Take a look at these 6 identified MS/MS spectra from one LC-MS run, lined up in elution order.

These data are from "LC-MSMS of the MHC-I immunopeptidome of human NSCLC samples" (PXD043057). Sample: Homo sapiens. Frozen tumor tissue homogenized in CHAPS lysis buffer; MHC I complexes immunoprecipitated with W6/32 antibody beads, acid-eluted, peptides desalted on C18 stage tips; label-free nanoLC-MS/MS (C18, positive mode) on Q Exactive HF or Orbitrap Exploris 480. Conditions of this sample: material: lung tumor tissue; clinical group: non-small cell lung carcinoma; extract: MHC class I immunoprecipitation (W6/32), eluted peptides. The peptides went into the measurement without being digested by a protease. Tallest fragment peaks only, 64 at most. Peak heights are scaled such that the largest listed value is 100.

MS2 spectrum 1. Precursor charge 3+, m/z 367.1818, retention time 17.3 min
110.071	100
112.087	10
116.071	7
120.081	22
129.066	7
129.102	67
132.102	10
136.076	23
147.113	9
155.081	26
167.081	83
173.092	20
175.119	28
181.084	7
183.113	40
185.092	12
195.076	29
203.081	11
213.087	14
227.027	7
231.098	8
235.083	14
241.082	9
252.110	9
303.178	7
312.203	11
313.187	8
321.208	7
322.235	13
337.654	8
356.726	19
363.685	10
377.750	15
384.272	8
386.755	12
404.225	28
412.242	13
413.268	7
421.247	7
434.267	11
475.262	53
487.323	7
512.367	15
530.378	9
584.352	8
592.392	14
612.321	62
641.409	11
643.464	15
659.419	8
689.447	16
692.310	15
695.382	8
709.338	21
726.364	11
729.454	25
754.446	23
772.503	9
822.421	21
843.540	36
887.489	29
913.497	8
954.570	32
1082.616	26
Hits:
* EMLNHATQR: confident, 99%
PTMs: none
Neutral mass: 1098.524 Da
Residues the ladder does not order: E1-L3
Ion assignments:
mz,ion
110.071,H immonium
112.087,R-17 immonium
175.119,y1
303.178,y2
363.685,y6^2
404.225,y3
475.262,y4
612.321,y5
709.338,y6-17
726.364,y6
822.421,y7-17

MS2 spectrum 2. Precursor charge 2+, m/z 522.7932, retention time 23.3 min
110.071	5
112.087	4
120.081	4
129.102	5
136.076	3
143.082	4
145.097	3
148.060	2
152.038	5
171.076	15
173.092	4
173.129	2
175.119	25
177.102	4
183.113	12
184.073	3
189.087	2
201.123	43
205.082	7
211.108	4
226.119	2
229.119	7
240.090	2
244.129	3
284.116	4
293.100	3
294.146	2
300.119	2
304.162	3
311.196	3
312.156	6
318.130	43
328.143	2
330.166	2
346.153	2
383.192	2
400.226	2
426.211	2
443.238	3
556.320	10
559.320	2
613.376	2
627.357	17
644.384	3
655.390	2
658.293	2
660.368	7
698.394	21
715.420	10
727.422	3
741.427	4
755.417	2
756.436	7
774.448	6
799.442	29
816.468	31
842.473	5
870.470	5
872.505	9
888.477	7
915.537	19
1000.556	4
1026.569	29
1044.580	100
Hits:
* EVTAALRER: confident, 99%
PTMs: none
Neutral mass: 1043.572 Da
Residues the ladder does not order: A5-R7
Ion assignments:
mz,ion
112.087,R-17 immonium
143.082,int. AA
145.097,int. TA-28
173.092,int. TA
175.119,y1
201.123,a2
211.108,b2-18
226.119,int. TAA-18
229.119,b2
244.129,int. TAA
304.162,y2
312.156,b3-18
330.166,b3
383.192,b4-18
400.226,y7-17^2
443.238,y3-17
556.320,y4-17
627.357,y5-17
644.384,y5
698.394,y6-17
715.420,y6
741.427,b7
799.442,y7-17
816.468,y7
842.473,a8
870.470,b8
915.537,y8
1044.580,prec

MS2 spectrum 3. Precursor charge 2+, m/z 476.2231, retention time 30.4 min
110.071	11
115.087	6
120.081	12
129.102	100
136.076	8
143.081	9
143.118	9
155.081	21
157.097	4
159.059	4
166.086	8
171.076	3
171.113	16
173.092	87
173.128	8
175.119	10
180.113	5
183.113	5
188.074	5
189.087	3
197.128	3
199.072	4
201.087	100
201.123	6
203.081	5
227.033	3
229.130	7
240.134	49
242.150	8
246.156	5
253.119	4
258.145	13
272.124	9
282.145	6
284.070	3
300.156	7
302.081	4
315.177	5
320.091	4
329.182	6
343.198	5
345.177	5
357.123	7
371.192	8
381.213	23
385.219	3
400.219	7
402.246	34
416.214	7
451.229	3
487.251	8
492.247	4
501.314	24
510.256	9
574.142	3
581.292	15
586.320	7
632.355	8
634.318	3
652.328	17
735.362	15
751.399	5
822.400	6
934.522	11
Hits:
* ESCMVGVAR: confident, 99%
PTMs: none
Neutral mass: 950.432 Da
Residues the ladder does not order: G6-V7
Ion assignments:
mz,ion
175.119,y1
189.087,a2
199.072,b2-18
229.130,y2-17
246.156,y2
302.081,b3-18
320.091,b3
385.219,y4-17
402.246,y4
501.314,y5
632.355,y6
735.362,y7
822.400,y8
Probable second peptide in the scan: AEVAAEKSF [z=2] - y1 166.086, b2 201.087, y2 253.119, b3 300.156, b4 371.192, y3 381.213, y4 510.256, y5 581.292, y6 652.328, y7 751.399

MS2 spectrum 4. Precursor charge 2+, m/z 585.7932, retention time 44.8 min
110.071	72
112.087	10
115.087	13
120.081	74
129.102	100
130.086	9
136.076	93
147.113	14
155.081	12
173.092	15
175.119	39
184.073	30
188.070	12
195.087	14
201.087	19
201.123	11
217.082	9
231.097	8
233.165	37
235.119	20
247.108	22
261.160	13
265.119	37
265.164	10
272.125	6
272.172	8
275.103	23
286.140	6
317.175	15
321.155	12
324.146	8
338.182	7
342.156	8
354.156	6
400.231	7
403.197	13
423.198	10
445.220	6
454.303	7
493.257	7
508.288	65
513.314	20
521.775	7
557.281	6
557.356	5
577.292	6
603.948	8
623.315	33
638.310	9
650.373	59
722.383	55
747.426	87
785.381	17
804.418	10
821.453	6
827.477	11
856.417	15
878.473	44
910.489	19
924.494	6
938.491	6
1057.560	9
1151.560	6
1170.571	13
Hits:
* EYGVVDGIYR: confident, 99%
PTMs: none
Neutral mass: 1169.572 Da
Residues the ladder does not order: E1-Y2, G7-I8
Ion assignments:
mz,ion
112.087,R-17 immonium
136.076,Y immonium
175.119,y1
265.119,a2
272.125,int. VDG
275.103,b2-18
286.140,int. DGI
321.155,y2-17
338.182,y2
508.288,y4
623.315,y5
722.383,y6
804.418,y7-17
821.453,y7
878.473,y8
1170.571,prec
Probable second peptide in the scan: IFYPHLQPR [z=2] - b2 261.160, y2 272.172, y3 400.231, y4 513.314, y5 650.373, y6 747.426, y7 910.489, y8 1057.560

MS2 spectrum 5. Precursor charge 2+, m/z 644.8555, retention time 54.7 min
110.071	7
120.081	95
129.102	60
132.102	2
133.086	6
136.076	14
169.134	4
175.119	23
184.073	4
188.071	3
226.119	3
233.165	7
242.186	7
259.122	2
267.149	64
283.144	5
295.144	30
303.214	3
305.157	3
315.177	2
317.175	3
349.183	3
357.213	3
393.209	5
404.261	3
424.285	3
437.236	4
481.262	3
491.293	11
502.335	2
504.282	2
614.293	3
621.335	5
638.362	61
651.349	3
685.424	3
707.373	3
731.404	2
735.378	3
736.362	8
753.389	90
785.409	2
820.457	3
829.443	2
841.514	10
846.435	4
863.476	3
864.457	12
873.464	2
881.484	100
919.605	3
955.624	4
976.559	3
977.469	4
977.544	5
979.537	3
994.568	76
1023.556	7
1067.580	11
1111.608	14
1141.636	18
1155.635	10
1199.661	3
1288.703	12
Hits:
* FFLKDFSTKR: confident, 99%
PTMs: none
Neutral mass: 1287.696 Da
Residues the ladder does not order: none
Ion assignments:
mz,ion
120.081,F immonium
175.119,y1
242.186,int. LK
267.149,a2
295.144,b2
303.214,y2
317.175,b5-18^2
357.213,int. LKD
404.261,y3
491.293,y4
504.282,int. FLKD
621.335,y5-17
638.362,y5
651.349,b5
735.378,y6-18
736.362,y6-17
753.389,y6
863.476,y7-18
864.457,y7-17
881.484,y7
976.559,y8-18
977.544,y8-17
994.568,y8
1141.636,y9
1288.703,prec

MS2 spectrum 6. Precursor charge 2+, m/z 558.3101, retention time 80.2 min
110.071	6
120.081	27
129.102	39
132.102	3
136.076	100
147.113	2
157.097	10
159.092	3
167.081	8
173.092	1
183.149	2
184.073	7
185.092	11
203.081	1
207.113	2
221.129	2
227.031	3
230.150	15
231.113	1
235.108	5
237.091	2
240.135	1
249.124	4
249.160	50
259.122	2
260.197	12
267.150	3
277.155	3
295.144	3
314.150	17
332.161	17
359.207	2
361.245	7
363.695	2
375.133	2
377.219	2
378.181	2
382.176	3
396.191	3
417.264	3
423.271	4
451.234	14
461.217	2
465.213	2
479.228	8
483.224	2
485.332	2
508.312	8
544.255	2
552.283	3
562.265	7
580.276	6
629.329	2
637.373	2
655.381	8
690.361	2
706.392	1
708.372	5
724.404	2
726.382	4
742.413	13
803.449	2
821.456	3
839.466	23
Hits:
* YLPSFFTKL: confident, 99%
PTMs: none
Neutral mass: 1114.606 Da
Residues the ladder does not order: Y1-L2
Ion assignments:
mz,ion
120.081,F immonium
132.102,y1
136.076,Y immonium
157.097,int. PS-28
167.081,int. PS-18
185.092,int. PS
207.113,int. SF-28
221.129,int. FT-28
230.150,int. TK
231.113,int. FT-18
235.108,int. SF
249.124,int. FT
249.160,a2
260.197,y2
267.150,int. FF-28
277.155,b2
295.144,int. FF
314.150,int. PSF-18
332.161,int. PSF
359.207,int. FTK-18
361.245,y3
377.219,int. FTK
378.181,int. FFT-18
382.176,int. SFF
396.191,int. FFT
479.228,int. PSFF
483.224,int. SFFT
508.312,y4
580.276,int. PSFFT
637.373,y5-18
655.381,y5
708.372,int. PSFFTK
724.404,y6-18
742.413,y6
821.456,y7-18
839.466,y7